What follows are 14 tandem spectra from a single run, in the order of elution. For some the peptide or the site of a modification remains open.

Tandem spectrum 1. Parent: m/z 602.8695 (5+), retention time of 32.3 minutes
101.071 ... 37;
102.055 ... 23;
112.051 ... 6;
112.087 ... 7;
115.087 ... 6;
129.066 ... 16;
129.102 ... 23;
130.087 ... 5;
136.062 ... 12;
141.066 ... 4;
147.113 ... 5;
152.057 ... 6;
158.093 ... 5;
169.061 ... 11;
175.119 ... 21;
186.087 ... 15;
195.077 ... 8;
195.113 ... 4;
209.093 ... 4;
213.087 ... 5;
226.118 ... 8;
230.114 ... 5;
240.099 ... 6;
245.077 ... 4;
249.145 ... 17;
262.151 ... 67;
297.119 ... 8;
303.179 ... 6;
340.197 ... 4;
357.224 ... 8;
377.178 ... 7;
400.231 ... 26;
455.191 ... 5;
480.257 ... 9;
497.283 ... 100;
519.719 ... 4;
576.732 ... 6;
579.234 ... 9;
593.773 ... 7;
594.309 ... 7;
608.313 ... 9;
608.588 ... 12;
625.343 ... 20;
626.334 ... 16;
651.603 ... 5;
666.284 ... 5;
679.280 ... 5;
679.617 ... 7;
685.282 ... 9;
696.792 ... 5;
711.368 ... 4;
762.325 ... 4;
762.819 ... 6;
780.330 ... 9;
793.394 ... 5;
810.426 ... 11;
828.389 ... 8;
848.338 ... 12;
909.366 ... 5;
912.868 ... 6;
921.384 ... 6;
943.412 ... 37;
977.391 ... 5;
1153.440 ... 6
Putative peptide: QPREDGNEEDKENQGDETQGQQPPQR selected as M+1 (favoured, 75%)
Precursor neutral mass: 3009.311 Da (M+1 peak)
Peak labels: 101.071 [a1] | 102.055 [imm(E)] | 112.087 [imm(R-NH3)] | 158.093 [y1-NH3] | 175.119 [y1] | 186.087 [QG internal] | 195.113 [PP internal] | 209.093 [b2-NH3] | 226.118 [b2] | 230.114 [TQ internal] | 245.077 [ED internal] | 249.145 [y4²⁺] | 303.179 [y2] | 400.231 [y3] | 455.191 [b8-NH3²⁺] | 480.257 [y4-NH3] | 497.283 [y4] | 576.732 [b10-H2O²⁺] | 608.313 [y5-NH3] | 625.343 [y5] | 666.284 [b6-NH3] | 762.325 [b13-H2O²⁺] | 762.819 [b13-NH3²⁺] | 780.330 [b7-NH3] | 793.394 [y7-NH3] | 810.426 [y7] | 909.366 [b8-NH3] | 912.868 [b16-NH3²⁺] | 921.384 [b16²⁺] | 977.391 [b17-NH3²⁺] | 1153.440 [b10-NH3]

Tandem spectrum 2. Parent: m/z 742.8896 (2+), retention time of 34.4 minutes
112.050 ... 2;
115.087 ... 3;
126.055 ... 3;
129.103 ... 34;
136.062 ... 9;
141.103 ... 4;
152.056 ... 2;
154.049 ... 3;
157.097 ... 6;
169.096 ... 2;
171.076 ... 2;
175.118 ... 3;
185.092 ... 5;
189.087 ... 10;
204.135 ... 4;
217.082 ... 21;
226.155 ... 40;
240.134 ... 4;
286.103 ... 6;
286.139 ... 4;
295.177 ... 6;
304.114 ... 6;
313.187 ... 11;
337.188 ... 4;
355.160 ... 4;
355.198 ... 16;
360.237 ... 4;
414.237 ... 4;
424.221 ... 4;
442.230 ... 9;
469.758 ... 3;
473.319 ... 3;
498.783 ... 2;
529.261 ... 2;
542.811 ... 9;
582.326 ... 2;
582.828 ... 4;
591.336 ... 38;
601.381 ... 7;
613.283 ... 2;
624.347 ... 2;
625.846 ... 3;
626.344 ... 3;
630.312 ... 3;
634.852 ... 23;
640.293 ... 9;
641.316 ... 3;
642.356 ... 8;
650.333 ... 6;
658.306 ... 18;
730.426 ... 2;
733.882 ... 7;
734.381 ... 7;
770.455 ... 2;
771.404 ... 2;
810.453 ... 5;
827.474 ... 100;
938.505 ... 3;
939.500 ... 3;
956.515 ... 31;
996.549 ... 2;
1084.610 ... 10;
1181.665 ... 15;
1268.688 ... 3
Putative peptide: unidentified
Precursor neutral mass: 1483.765 Da

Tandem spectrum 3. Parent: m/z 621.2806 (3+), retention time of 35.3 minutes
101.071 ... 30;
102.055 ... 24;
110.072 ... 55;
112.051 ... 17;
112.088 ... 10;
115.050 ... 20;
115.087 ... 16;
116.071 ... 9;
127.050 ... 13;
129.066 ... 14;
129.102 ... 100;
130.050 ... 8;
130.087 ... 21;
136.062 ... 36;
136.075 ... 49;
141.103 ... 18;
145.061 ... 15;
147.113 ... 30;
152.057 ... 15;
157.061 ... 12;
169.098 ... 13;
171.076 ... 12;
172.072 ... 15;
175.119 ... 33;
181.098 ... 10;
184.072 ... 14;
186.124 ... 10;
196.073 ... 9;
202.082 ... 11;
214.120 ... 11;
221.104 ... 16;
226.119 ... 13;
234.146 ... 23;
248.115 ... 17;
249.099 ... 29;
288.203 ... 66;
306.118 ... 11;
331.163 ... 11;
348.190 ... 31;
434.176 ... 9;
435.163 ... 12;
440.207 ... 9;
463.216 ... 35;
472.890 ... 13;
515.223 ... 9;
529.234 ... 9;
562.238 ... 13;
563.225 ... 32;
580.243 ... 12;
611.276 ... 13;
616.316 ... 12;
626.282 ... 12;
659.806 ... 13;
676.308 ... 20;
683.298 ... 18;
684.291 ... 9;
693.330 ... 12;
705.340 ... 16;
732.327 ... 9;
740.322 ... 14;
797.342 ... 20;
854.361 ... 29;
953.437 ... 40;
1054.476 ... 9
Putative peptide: QHGEQLGGGGSGGGGYN[Deamidated]NSK (probable, 95%)
Chemical formula: C74H112N26O31; Monoisotopic mass: 1860.7987 Da; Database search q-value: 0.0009; Protein match: Pumilio homolog 1 (PUM1, Q14671); Organism: Homo sapiens; Precursor neutral mass: 1860.820 Da
Peak labels: 101.071 [a1] | 102.055 [imm(E)] | 110.072 [imm(H)] | 115.050 [GG internal] | 127.050 [GS-H2O internal] | 129.102 [y1-H2O] | 130.087 [y1-NH3] | 136.075 [imm(Y)] | 145.061 [GS internal] | 147.113 [y1] | 172.072 [GGG internal] | 184.072 [NS-H2O internal] | 202.082 [NS internal] | 234.146 [y2] | 248.115 [b2-H2O] | 249.099 [b2-NH3] | 306.118 [b3-NH3] | 331.163 [y3-NH3] | 348.190 [y3] | 434.176 [b4-H2O] | 435.163 [b4-NH3] | 463.216 [y4] | 562.238 [b5-H2O] | 563.225 [b5-NH3] | 580.243 [b5] | 626.282 [y5] | 676.308 [b6-NH3] | 683.298 [y6] | 693.330 [b6] | 740.322 [y7] | 797.342 [y8] | 854.361 [y9]

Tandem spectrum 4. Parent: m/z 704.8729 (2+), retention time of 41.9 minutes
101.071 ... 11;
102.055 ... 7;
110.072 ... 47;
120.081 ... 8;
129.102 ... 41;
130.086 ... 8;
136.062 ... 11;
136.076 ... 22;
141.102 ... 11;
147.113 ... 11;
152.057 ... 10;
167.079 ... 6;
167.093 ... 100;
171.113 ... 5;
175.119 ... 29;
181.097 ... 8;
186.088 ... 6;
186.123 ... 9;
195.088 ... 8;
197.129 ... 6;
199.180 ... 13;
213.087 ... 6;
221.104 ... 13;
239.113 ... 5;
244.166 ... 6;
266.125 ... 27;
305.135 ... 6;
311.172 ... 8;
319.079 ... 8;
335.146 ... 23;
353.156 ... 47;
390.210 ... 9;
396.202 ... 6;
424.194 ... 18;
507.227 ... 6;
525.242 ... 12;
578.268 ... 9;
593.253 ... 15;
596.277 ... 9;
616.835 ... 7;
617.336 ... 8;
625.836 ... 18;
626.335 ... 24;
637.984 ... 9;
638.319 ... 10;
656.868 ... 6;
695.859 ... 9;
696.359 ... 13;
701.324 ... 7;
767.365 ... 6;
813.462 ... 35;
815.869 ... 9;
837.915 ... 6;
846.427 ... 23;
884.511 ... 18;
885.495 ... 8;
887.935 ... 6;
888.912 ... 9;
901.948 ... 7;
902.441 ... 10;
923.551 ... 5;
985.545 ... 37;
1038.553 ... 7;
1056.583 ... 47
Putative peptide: SAH[Carbamidomethyl]ATAPVNIAGSR (favoured, 70%)
Precursor neutral mass: 1407.731 Da
Peak labels: 110.072 [imm(H)] | 175.119 [y1] | 197.129 [PV internal] | 266.125 [AH[Carbamidomethyl] internal] | 311.172 [PVN internal] | 335.146 [b3-H2O] | 353.156 [b3] | 390.210 [y4] | 396.202 [a4] | 424.194 [b4] | 507.227 [b5-H2O] | 525.242 [b5] | 578.268 [b6-H2O] | 596.277 [b6] | 616.835 [y12-H2O²⁺] | 617.336 [y6] | 625.836 [y12²⁺] | 626.335 [y12²⁺ M+1] | 695.859 [parent-H2O²⁺] | 696.359 [parent-NH3²⁺] | 813.462 [y8] | 985.545 [y10] | 1056.583 [y11]

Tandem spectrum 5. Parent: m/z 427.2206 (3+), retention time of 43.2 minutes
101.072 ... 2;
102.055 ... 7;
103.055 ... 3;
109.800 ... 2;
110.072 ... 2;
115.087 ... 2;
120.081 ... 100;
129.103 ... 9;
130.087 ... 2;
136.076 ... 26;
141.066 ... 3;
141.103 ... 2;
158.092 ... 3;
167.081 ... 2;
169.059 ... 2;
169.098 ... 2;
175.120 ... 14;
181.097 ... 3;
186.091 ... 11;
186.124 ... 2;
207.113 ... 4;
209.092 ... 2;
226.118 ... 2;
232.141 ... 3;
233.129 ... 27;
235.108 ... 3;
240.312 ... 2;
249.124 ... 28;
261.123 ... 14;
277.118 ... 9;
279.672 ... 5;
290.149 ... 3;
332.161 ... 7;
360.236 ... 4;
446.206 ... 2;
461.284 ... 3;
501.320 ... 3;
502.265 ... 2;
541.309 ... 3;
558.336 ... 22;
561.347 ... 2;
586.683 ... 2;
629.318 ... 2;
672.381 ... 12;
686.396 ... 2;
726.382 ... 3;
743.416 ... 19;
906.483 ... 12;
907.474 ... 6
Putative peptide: FEPYANPTK[Carbamidomethyl]R (favoured, 75%)
Precursor neutral mass: 1278.640 Da
Peak labels: 102.055 [imm(E)] | 120.081 [imm(F)] | 136.076 [imm(Y)] | 158.092 [y1-NH3] | 175.120 [y1] | 207.113 [YA-CO internal] | 233.129 [PY-CO internal] | 235.108 [YA internal] | 249.124 [a2] | 261.123 [PY internal] | 277.118 [b2] | 279.672 [y4²⁺] | 332.161 [PYA internal] | 360.236 [y2] | 446.206 [PYAN internal] | 461.284 [y3] | 502.265 [y8²⁺] | 541.309 [y4-NH3] | 558.336 [y4] | 672.381 [y5] | 726.382 [y6-NH3] | 743.416 [y6] | 906.483 [y7]

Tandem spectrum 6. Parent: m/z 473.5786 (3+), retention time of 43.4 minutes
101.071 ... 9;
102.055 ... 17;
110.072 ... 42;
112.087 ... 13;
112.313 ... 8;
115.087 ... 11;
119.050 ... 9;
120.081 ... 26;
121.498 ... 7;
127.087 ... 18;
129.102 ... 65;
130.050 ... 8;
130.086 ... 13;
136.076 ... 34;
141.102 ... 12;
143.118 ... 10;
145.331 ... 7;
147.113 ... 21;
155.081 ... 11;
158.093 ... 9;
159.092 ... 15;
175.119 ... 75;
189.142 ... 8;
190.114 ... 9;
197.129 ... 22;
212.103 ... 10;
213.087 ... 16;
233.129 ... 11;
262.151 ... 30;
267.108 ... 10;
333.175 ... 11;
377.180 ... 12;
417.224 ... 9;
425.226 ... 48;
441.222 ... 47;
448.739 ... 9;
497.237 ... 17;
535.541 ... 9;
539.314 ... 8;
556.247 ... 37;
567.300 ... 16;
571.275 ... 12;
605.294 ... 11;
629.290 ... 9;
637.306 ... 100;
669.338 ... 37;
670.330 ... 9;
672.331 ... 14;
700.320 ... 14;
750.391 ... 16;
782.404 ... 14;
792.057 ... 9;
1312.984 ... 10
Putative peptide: [Carbamidomethyl]-RPNPDILDHER (favoured, 70%)
Precursor neutral mass: 1417.714 Da
Peak labels: 102.055 [imm(E)] | 110.072 [imm(H)] | 112.087 [imm(R-NH3)] | 158.093 [y1-NH3] | 175.119 [y1] | 212.103 [PN internal] | 213.087 [PD internal] | 267.108 [HE internal] | 425.226 [b3] | 441.222 [y3] | 556.247 [y4] | 637.306 [b5] | 669.338 [y5] | 750.391 [b6]

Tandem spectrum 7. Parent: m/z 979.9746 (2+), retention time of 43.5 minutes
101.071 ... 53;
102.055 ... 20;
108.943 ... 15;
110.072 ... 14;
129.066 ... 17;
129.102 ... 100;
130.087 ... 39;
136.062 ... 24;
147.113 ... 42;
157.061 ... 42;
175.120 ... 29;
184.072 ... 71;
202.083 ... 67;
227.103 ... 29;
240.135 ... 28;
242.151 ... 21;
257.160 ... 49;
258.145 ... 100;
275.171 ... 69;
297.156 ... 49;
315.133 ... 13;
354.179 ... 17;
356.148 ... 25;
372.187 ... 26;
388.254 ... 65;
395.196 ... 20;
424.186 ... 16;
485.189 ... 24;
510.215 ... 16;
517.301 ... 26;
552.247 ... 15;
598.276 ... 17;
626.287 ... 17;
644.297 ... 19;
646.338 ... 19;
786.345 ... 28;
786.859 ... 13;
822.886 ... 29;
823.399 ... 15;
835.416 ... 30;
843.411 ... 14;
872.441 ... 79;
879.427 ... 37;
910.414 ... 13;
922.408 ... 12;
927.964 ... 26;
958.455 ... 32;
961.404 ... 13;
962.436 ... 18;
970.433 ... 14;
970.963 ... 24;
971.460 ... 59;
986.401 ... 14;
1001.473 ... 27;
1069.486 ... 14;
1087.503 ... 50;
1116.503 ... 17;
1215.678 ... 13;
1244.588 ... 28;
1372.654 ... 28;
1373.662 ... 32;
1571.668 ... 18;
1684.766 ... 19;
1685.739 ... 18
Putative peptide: [Carbamidomethyl]-GSLGSQGAKDEPEEELQK (favoured, 70%)
Precursor neutral mass: 1957.935 Da
Peak labels: 101.071 [imm(Q)] | 102.055 [imm(E)] | 129.066 [GA internal] | 129.102 [y1-H2O] | 130.087 [y1-NH3] | 147.113 [y1] | 184.072 [b2-H2O] | 202.083 [b2] | 227.103 [EP internal] | 242.151 [LQ internal] | 257.160 [y2-H2O] | 258.145 [y2-NH3] | 275.171 [y2] | 297.156 [b3-H2O] | 354.179 [b4-H2O] | 372.187 [b4] | 388.254 [y3] | 485.189 [EPEE internal] | 517.301 [y4] | 626.287 [b7-H2O] | 644.297 [b7] | 646.338 [y5] | 786.345 [b15²⁺] | 822.886 [y15²⁺] | 872.441 [y7] | 879.427 [y16²⁺] | 958.455 [b10] | 970.963 [parent-H2O²⁺] | 971.460 [parent-NH3²⁺] | 1001.473 [y8] | 1069.486 [b11-H2O] | 1087.503 [b11] | 1116.503 [y9] | 1244.588 [y10] | 1372.654 [y12] | 1373.662 [y12 M+1] | 1571.668 [b15] | 1684.766 [b16]

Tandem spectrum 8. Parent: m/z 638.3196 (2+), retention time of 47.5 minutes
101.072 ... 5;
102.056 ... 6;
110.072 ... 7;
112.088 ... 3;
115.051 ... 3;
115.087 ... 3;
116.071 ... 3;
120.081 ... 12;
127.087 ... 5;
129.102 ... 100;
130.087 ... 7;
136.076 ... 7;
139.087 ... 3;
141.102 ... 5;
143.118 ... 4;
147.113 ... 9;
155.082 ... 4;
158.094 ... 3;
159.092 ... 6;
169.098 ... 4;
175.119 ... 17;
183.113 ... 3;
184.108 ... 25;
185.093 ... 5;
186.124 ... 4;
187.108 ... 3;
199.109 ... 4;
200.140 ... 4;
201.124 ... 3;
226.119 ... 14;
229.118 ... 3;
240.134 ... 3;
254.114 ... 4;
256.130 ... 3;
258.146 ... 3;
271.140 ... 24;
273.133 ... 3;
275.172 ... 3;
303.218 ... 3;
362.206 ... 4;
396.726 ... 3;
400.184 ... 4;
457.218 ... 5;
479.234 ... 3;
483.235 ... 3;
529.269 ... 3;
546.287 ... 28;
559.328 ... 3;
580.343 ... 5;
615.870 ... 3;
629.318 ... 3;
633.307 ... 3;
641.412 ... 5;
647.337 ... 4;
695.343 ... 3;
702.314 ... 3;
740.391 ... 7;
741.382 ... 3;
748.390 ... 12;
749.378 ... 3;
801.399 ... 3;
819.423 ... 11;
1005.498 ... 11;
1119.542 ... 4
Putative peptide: [Carbamidomethyl]-VNWATTPSSQK (probable, 85%)
Chemical formula: C55H86N16O19; Monoisotopic mass: 1274.6255 Da; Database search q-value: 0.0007; Precursor neutral mass: 1274.625 Da
Peak labels: 101.072 [imm(Q)] | 129.102 [a1] | 130.087 [y1-NH3] | 147.113 [y1] | 159.092 [imm(W)] | 185.093 [PS internal] | 199.109 [TP internal] | 254.114 [b2-NH3] | 258.146 [y2-NH3] | 271.140 [b2] | 275.172 [y2] | 362.206 [y3] | 400.184 [PSSQ internal] | 457.218 [b3] | 529.269 [y5-NH3] | 546.287 [y5] | 629.318 [parent-H2O²⁺] | 647.337 [y6] | 748.390 [y7] | 801.399 [y8-H2O] | 819.423 [y8] | 1005.498 [y9] | 1119.542 [y10]

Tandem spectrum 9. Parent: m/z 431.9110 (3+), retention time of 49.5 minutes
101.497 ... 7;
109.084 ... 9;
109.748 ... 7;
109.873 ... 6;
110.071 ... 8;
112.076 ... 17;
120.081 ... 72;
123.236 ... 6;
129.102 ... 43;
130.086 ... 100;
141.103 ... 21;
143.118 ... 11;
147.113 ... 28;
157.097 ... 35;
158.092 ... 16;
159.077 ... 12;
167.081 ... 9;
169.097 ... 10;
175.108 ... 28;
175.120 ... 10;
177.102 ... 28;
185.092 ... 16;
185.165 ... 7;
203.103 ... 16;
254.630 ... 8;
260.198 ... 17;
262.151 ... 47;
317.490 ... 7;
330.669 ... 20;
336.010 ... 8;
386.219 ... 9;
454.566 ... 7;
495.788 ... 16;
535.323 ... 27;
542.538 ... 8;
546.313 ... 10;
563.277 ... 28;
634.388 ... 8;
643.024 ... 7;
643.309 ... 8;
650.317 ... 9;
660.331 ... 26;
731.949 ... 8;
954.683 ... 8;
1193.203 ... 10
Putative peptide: TTTGNK[Carbamidomethyl]VFGALK (favoured, 70%)
Precursor neutral mass: 1292.711 Da
Peak labels: 120.081 [imm(F)] | 129.102 [y1-H2O] | 130.086 [y1-NH3] | 147.113 [y1] | 159.077 [TG internal] | 175.108 [a2] | 185.092 [b2-H2O] | 203.103 [b2] | 260.198 [y2] | 330.669 [b6²⁺] | 495.788 [y9²⁺] | 535.323 [y5] | 546.313 [y10²⁺] | 634.388 [y6] | 643.309 [b6-NH3] | 660.331 [b6]

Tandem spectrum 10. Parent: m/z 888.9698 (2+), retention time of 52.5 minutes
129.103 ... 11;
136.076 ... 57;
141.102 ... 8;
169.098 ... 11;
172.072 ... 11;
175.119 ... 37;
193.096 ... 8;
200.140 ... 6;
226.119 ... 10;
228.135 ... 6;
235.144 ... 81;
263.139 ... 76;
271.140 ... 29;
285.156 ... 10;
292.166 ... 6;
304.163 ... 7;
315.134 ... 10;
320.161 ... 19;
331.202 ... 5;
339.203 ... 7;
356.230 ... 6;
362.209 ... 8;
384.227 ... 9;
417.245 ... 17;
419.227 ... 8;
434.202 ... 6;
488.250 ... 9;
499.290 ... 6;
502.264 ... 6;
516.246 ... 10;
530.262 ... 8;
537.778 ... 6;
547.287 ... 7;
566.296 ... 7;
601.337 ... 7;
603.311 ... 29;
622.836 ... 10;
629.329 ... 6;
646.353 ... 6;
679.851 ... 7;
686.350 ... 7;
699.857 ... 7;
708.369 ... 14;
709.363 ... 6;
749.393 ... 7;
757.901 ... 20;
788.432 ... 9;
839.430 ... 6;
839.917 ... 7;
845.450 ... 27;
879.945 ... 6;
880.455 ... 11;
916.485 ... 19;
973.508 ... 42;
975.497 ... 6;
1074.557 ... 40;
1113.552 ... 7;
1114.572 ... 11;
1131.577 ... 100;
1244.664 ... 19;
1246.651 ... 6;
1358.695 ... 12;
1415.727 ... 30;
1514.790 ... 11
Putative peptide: VYVGNLGTGAGK[Carbamidomethyl]GELER (favoured, 70%)
Precursor neutral mass: 1775.925 Da
Peak labels: 136.076 [imm(Y)] | 172.072 [GN internal] | 175.119 [y1] | 200.140 [NL-CO internal] | 228.135 [NL internal] | 235.144 [a2] | 263.139 [b2] | 271.140 [VGN internal] | 285.156 [GNL internal] | 304.163 [y2] | 320.161 [YVG internal] | 362.209 [b3] | 384.227 [VGNL internal] | 417.245 [y3] | 419.227 [b4] | 434.202 [YVGN internal] | 516.246 [b5-NH3] | 537.778 [y10²⁺] | 566.296 [y11²⁺] | 603.311 [y5] | 622.836 [y12²⁺] | 629.329 [b6-NH3] | 646.353 [b6] | 679.851 [y13²⁺] | 686.350 [b7-NH3] | 699.857 [y14-NH3²⁺] | 708.369 [y14²⁺] | 749.393 [y15-NH3²⁺] | 757.901 [y15²⁺] | 788.432 [y6] | 839.430 [y16²⁺] | 845.450 [y7] | 879.945 [parent-H2O²⁺] | 880.455 [parent-NH3²⁺] | 916.485 [y8] | 973.508 [y9] | 1074.557 [y10] | 1113.552 [y11-H2O] | 1131.577 [y11] | 1244.664 [y12] | 1358.695 [y13] | 1415.727 [y14] | 1514.790 [y15]

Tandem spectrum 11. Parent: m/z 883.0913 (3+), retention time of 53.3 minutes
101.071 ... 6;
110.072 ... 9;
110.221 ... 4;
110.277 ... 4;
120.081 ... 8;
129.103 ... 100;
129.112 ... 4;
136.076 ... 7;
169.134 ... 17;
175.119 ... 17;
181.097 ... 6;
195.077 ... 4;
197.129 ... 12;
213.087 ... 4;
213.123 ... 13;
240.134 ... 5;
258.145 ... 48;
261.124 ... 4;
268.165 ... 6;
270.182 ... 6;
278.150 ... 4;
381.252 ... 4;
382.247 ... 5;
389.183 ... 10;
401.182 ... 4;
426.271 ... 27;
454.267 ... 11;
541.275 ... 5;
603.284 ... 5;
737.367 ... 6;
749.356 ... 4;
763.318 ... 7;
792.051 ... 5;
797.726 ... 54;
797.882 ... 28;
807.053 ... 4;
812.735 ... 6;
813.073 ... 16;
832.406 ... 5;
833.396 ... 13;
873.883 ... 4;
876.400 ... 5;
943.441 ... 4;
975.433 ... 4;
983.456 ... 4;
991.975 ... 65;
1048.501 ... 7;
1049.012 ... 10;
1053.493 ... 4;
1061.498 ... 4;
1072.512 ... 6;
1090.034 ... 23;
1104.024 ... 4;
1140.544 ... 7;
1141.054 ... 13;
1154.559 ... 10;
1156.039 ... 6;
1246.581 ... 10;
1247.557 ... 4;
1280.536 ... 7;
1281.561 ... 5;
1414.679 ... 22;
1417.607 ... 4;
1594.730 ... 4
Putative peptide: RVMTIPYQPM[Oxidation]PASSPVIC[Carbamidomethyl]AGGQDR (uncertain, 50%); RVM[Oxidation]TIPYQPMPASSPVIC[Carbamidomethyl]AGGQDR (outside chance, 30%)
The site of the modification is ambiguous.
Precursor neutral mass: 2646.252 Da
Peak labels, taking the likeliest candidate: 101.071 [imm(Q)] | 129.112 [a1] | 136.076 [imm(Y)] | 175.119 [y1] | 401.182 [y3-NH3] | 603.284 [y6] | 763.318 [y7] | 876.400 [y8] | 943.441 [y18-CH4SO²⁺] | 975.433 [y18²⁺] | 1072.512 [y10] | 1246.581 [y12] | 1414.679 [y14]

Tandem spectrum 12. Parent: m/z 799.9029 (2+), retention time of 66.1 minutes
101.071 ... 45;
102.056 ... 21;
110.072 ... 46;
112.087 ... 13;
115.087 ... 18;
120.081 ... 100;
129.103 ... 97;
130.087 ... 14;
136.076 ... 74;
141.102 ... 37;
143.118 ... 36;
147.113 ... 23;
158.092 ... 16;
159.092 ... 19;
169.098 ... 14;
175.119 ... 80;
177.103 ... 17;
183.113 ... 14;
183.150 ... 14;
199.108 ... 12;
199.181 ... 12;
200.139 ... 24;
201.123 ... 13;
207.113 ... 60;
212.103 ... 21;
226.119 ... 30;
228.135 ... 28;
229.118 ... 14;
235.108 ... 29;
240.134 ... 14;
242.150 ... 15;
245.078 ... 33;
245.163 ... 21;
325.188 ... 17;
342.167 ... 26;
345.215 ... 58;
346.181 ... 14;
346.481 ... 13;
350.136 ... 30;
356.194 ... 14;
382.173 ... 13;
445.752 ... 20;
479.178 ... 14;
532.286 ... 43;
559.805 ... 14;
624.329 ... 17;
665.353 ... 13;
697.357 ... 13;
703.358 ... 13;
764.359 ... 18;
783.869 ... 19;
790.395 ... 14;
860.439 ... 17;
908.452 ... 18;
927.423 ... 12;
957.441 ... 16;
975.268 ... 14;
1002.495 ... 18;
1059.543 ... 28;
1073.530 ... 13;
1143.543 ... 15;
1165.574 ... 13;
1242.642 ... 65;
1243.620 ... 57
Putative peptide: GGLQPSGPPQ[Deamidated]FPPYR (favoured, 65%)
Precursor neutral mass: 1597.791 Da
Peak labels: 101.071 [imm(Q)] | 112.087 [imm(R-NH3)] | 120.081 [imm(F)] | 136.076 [imm(Y)] | 158.092 [y1-NH3] | 175.119 [y1] | 200.139 [a3] | 228.135 [b3] | 356.194 [b4] | 532.286 [y4] | 1002.495 [y8] | 1059.543 [y9] | 1243.620 [y11]

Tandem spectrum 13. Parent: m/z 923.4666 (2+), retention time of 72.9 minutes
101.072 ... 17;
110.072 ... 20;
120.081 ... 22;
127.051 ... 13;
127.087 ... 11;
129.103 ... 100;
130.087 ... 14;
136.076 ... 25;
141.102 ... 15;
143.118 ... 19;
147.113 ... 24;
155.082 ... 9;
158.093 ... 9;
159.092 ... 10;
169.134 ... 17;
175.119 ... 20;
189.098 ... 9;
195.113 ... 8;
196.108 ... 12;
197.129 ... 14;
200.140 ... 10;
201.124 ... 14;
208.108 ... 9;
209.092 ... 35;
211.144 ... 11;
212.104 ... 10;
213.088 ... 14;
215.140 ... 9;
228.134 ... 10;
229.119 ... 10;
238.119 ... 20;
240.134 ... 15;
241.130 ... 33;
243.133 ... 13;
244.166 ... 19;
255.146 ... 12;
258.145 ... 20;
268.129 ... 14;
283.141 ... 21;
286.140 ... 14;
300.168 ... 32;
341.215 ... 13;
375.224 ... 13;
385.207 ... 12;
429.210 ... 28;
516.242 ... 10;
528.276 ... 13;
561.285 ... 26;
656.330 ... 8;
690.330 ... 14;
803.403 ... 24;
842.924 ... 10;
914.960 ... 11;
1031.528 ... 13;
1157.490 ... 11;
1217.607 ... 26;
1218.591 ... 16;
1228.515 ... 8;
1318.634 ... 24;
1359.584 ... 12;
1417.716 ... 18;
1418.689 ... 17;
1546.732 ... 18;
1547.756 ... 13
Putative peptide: [Carbamidomethyl]-NKEVTWEVLEGEVEK (favoured, 70%); NK[Carbamidomethyl]EVTWEVLEGEVEK (outside chance, 5%)
The site of the modification is ambiguous.
Precursor neutral mass: 1844.919 Da
Peak labels, taking the likeliest candidate: 129.103 [y1-H2O] | 130.087 [y1-NH3] | 147.113 [y1] | 159.092 [imm(W)] | 258.145 [y2-H2O] | 268.129 [GEV-H2O internal] | 283.141 [b2-NH3] | 286.140 [GEV internal] | 300.168 [b2] | 375.224 [y3] | 429.210 [b3] | 516.242 [EVTW internal] | 528.276 [b4] | 561.285 [y5] | 690.330 [y6] | 803.403 [y7] | 914.960 [parent-NH3²⁺] | 1031.528 [y9] | 1217.607 [y10] | 1318.634 [y11] | 1417.716 [y12]

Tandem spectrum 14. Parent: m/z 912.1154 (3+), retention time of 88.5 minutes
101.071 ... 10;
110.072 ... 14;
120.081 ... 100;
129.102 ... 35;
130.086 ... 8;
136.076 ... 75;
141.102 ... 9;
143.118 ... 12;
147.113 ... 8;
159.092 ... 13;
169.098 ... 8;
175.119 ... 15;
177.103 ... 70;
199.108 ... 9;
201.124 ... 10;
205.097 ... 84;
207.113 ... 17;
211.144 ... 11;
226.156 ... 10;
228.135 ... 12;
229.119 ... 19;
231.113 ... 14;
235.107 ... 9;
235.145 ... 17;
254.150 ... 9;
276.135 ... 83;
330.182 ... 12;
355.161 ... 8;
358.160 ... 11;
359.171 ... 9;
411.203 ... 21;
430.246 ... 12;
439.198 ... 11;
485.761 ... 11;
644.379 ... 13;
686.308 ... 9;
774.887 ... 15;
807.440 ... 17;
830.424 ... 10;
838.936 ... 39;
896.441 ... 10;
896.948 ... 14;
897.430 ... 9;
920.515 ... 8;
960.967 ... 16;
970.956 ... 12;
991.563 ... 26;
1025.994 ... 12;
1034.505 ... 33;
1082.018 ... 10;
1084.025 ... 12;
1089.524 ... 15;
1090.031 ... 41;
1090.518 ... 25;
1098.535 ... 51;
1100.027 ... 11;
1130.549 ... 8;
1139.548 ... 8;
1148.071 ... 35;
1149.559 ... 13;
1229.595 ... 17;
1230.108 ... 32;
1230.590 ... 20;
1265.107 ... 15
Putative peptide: GFAYVQFEDVRDAEDALYNLNRK selected as M+1 (secure, 99%)
Chemical formula: C122H181N33O39; Monoisotopic mass: 2732.3194 Da; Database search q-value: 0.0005; Protein match: Serine/arginine-rich splicing factor 12 (SRSF12, Q8WXF0); Organism: Homo sapiens; Precursor neutral mass: 2733.324 Da (M+1 peak)
Peak labels: 101.071 [imm(Q)] | 120.081 [imm(F)] | 129.102 [y1-H2O] | 130.086 [y1-NH3] | 136.076 [imm(Y)] | 147.113 [y1] | 177.103 [a2] | 205.097 [b2] | 207.113 [AY-CO internal] | 228.135 [VQ internal] | 235.107 [AY internal] | 276.135 [b3] | 411.203 [a4] | 439.198 [b4] | 644.379 [y5] | 807.440 [y6] | 830.424 [y14-NH3²⁺] | 838.936 [y14²⁺] | 896.441 [y15²⁺] | 896.948 [y15²⁺ M+1] | 920.515 [y7] | 960.967 [y16²⁺] | 991.563 [y8] | 1025.994 [y17-NH3²⁺] | 1034.505 [y17²⁺] | 1089.524 [y18-H2O²⁺] | 1090.031 [y18-NH3²⁺] | 1098.535 [y18²⁺] | 1139.548 [y19-NH3²⁺] | 1148.071 [y19²⁺] | 1229.595 [y20²⁺] | 1265.107 [y21²⁺]

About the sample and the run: Species in the dataset: Escherichia coli and Homo sapiens. Enzymatic digestion was performed using trypsin. Tandem mass spectra were obtained by HCD.